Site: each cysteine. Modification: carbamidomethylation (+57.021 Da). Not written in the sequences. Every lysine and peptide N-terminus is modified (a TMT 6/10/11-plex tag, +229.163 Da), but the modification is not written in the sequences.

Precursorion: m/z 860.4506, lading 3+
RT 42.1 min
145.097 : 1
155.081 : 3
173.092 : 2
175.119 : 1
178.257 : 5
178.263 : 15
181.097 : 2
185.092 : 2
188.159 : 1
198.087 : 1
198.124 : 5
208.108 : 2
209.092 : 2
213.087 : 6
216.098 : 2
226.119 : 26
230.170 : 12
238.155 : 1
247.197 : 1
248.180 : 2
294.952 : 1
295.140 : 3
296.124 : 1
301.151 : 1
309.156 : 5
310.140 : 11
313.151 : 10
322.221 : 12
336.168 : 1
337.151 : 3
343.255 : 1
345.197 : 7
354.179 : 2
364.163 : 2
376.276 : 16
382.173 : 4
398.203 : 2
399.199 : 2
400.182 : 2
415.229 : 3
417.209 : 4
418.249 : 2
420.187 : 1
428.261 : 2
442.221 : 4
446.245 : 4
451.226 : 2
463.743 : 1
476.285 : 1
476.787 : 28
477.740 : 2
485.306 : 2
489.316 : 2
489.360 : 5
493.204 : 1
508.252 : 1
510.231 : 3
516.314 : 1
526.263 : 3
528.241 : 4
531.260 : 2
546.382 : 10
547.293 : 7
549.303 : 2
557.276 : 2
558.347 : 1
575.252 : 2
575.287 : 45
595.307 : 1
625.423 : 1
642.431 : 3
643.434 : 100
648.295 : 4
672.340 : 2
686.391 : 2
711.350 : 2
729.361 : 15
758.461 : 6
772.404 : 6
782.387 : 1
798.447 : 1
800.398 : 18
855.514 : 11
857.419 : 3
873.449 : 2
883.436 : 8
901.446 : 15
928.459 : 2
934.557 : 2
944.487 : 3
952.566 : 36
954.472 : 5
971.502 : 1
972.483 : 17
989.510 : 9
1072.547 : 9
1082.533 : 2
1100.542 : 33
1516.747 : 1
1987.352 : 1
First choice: DTEPGATAQPQSSQPPDPGLK
Match confidence: very high, 99%
Modified residues: only the fixed ones
Elemental formula: C105[13C]8H181N27[15N]2O39
Calculated mass: 2578.3281 Da
Precursor error: +0.7 ppm
Intensity explained: 82%
Bond coverage: 16 of 20
Protein's organism: Cricetulus griseus
Residues whose order the peaks leave open: P10-Q14
Ions assigned:
376.276: y1
489.360: y2
546.382: y3
643.434: y4
322.221: y4++
758.461: y5
855.514: y6
428.261: y6++
952.566: y7
476.787: y7++
345.197: b1
446.245: b2
575.287: b3
672.340: b4
729.361: b5
800.398: b6
901.446: b7
972.483: b8
1100.542: b9
625.423: y4-H2O
934.557: y7-H2O
557.276: b3-H2O
711.350: b5-H2O
782.387: b6-H2O
883.436: b7-H2O
954.472: b8-H2O
1082.533: b9-H2O
418.249: a2
547.293: a3
772.404: a6
873.449: a7
944.487: a8
1072.547: a9
145.097: internal AT-CO
155.081: internal PG
173.092: internal AT
185.092: internal PD-CO
198.087: internal QS-H2O
198.124: internal QP-CO
213.087: internal PD
216.098: internal QS
226.119: internal QP
295.140: internal PQS-H2O
301.151: internal TAQ
310.140: internal PPD
313.151: internal PQS
354.179: internal QPQ
398.203: internal TAQP
400.182: internal PQSS
526.263: internal PGATAQ
528.241: internal PQSSQ
230.170: intact tag

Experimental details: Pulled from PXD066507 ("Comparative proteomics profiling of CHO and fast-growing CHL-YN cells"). Sample species: Cricetulus griseus. Recorded for this sample: tmt channels: CHO-K1-IgG cells, CHL-YN-IgG cells, lung tissue (triplicates); fraction: 23. The digesting enzyme was trypsin. The instrument in this experiment was Orbitrap Fusion Lumos; ions were fragmented by HCD.